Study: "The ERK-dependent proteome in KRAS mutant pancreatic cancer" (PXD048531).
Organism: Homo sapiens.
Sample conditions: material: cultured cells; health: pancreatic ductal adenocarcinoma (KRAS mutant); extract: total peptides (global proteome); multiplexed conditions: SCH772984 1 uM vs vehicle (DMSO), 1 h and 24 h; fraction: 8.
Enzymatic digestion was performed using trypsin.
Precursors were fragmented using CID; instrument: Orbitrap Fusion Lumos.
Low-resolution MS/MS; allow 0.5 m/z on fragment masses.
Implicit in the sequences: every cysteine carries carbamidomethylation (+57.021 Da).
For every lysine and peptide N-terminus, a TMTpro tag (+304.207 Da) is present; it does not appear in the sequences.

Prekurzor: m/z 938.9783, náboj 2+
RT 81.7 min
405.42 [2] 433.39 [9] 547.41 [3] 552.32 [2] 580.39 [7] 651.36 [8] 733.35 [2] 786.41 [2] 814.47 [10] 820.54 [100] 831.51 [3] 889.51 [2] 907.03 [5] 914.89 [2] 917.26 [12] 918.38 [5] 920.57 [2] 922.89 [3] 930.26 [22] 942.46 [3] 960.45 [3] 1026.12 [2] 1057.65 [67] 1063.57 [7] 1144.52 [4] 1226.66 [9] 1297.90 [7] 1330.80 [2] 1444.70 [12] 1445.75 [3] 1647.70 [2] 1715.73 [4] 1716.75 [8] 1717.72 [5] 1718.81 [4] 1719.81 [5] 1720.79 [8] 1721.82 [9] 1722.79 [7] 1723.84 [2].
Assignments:
* 820.54 = y7
* 1057.65 = b6
* 930.26 = precursor-H2O++
* 1444.70 = y12
* 814.47 = b4
* 1226.66 = y10
* 433.39 = b1
* 651.36 = b3
* 1063.57 = y9
* 580.39 = b2
* 1144.52 = b7
* 1445.75 = y12 iso1
* 942.46 = b5
* 547.41 = y5
* 733.35 = y6
* 1330.80 = b8
* 405.42 = a1
* 552.32 = a2
* 786.41 = a4
Best match: QFAYQN(+0.98)SWGLTTR (almost certain, 99%)
Molecular formula: C79[13C]7H126N20[15N]2O25; Precursor error: -1.0 ppm; Intensity explained: 73%; Backbone bonds with an ion: 8 of 12; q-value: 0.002; Taxon: Homo sapiens